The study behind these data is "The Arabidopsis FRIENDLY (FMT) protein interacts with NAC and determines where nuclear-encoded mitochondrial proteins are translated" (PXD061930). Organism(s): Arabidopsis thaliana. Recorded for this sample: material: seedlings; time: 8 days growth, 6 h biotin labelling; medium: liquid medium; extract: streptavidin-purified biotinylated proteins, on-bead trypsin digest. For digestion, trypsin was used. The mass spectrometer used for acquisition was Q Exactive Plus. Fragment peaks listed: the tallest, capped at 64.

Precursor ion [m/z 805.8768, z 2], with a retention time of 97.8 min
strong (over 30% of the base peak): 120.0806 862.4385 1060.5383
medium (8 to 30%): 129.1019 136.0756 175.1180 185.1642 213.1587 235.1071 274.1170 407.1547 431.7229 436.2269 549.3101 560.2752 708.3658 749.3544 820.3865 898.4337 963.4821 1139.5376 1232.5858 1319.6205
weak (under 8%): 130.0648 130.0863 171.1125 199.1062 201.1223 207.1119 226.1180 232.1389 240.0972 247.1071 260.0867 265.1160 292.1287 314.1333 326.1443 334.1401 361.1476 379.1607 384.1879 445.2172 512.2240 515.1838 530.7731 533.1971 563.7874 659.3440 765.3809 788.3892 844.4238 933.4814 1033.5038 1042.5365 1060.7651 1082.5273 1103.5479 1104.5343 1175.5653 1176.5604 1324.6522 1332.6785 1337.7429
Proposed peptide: GSFSGDPTPSEIGFGR (prob. 0.99)
Mods: none
Chemical formula: C70H103N19O25
Calculated mass: 1609.7372 Da
Intensity explained: 63%
Order taken from the database: G1-F3, S10-E11, G13-F14
Marked peaks:
- imm. F, 120.0806
- int(IG), 171.1125
- y1, 175.1180
- int(PT), 199.1062
- int(SF-CO), 207.1119
- y2, 232.1389
- int(SF), 235.1071
- int(SGD), 260.0867
- b3-H2O, 274.1170
- b3, 292.1287
- int(DPT), 314.1333
- b4-H2O, 361.1476
- b4, 379.1607
- int(FSGD), 407.1547
- y8^2, 431.7229
- y4, 436.2269
- y10^2, 530.7731
- b6-H2O, 533.1971
- y5, 549.3101
- y7, 765.3809
- y8-H2O, 844.4238
- y8, 862.4385
- y9, 963.4821
- y10-H2O, 1042.5365
- y10, 1060.5383
- y11, 1175.5653
- y11+i, 1176.5604
- y12, 1232.5858
- y13, 1319.6205